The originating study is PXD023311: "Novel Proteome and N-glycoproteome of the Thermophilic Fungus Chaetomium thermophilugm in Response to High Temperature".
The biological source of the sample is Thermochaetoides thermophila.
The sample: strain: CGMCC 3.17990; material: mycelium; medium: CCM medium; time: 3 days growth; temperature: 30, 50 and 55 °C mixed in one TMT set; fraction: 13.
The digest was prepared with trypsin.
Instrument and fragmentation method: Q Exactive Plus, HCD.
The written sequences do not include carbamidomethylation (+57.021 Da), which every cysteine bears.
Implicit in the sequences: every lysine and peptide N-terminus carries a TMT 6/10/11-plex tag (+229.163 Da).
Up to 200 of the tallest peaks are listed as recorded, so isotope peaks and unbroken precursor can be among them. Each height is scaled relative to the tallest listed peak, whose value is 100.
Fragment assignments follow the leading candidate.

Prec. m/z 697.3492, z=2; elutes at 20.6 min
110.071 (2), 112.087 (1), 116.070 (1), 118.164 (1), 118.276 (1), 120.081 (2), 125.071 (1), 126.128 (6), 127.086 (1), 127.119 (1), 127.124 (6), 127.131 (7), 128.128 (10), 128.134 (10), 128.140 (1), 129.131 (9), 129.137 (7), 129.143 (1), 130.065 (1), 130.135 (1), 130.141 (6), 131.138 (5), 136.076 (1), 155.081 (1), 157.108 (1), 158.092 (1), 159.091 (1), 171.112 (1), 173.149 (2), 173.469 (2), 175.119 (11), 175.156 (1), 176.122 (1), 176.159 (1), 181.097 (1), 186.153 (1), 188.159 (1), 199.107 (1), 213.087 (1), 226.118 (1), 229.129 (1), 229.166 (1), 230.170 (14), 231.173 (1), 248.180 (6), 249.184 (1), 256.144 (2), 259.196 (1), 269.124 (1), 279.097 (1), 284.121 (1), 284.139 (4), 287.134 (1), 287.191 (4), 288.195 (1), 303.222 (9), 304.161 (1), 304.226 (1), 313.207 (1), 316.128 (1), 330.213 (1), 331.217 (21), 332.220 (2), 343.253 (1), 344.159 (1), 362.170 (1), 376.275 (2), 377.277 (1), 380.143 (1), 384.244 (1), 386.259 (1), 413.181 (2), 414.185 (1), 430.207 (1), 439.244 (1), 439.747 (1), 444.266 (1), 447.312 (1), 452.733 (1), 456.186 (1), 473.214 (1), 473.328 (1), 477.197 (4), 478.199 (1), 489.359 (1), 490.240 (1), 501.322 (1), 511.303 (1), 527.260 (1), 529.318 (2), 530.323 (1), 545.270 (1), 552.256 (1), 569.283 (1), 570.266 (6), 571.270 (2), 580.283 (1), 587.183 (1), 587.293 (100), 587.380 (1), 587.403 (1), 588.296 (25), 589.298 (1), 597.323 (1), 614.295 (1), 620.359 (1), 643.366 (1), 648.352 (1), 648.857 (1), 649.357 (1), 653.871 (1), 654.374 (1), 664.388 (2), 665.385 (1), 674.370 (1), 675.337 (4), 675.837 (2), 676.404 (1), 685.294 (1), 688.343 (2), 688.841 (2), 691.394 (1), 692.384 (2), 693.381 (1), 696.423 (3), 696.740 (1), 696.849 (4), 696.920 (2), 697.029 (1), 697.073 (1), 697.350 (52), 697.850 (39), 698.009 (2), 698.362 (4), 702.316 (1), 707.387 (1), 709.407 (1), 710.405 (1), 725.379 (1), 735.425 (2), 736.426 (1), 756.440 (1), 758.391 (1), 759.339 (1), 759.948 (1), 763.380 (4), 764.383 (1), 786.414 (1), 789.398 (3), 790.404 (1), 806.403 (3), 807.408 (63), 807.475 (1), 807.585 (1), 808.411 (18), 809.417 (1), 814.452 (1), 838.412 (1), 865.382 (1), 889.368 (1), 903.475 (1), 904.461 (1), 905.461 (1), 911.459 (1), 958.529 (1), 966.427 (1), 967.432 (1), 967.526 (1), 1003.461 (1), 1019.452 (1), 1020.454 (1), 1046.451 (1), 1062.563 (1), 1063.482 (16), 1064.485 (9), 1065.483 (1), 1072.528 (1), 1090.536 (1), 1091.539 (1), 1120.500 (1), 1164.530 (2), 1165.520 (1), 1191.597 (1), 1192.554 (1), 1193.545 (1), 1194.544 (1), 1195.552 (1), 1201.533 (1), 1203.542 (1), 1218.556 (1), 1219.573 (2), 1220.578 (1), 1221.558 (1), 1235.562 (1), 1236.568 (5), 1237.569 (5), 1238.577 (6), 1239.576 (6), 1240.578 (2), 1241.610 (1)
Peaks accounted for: 112.087 R-NH3 immonium, 126.128 tag reporter, 127.119 tag reporter, 127.124 tag reporter, 127.131 tag reporter, 128.128 tag reporter, 128.134 tag reporter, 128.140 tag reporter, 129.131 tag reporter, 129.137 tag reporter, 129.143 tag reporter, 130.135 tag reporter, 130.141 tag reporter, 131.138 tag reporter, 136.076 Y immonium, 157.108 y1-H2O, 158.092 y1-NH3, 159.091 W immonium, 171.112 int. PT-CO, 175.119 y1, 176.122 y1 iso1, 181.097 int. PT-H2O, 199.107 int. PT, 213.087 int. DP, 230.170 cleaved tag, 231.173 cleaved tag iso1, 256.144 int. PW-CO, 279.097 int. YD, 284.139 int. PW, 287.134 y2-NH3, 303.222 a1, 304.161 y2, 304.226 a1 iso1, 316.128 int. WE, 331.217 b1, 332.220 b1 iso1, 344.159 int. PTY-H2O, 362.170 int. PTY, 380.143 int. TYD, 413.181 int. PWE, 414.185 int. PWE iso1, 473.214 y3-NH3, 477.197 int. PTYD, 478.199 int. PTYD iso1, 490.240 y3, 501.322 a3, 511.303 b3-H2O, 529.318 b3, 530.323 b3 iso1, 569.283 y4-H2O, 570.266 y4-NH3, 571.270 y4-NH3 iso1, 587.293 y4, 588.296 y4 iso1, 589.298 y4 iso2, 664.388 a4, 674.370 b4-H2O, 685.294 y5-NH3, 688.343 p-H2O^2+, 688.841 p-H2O^2+ iso1, 692.384 b4, 693.381 b4 iso1, 697.350 p^2+, 697.850 p^2+ iso1, 702.316 y5, 789.398 b5-H2O, 790.404 b5-H2O iso1, 807.408 b5, 808.411 b5 iso1, 809.417 b5 iso2, 865.382 y6, 904.461 b6, 905.461 b6 iso1, 966.427 y7, 967.432 y7 iso1, 1046.451 y8-NH3, 1063.482 y8, 1064.485 y8 iso1, 1065.483 y8 iso2, 1072.528 b7-H2O, 1090.536 b7, 1091.539 b7 iso1, 1219.573 b8, 1220.578 b8 iso1
Ranking:
1. TPTYDPWER - 99%
Precursor error: -2.7 ppm
Intensity explained: 80%
Backbone bonds with an ion: 8 of 8
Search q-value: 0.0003
Protein match: Uncharacterized protein (CTHT_0025810, G0S681)
Position in protein: 30-38
Taxon: Chaetomium thermophilum
Observed mass: 1392.684 Da
Stretches of unproven order: none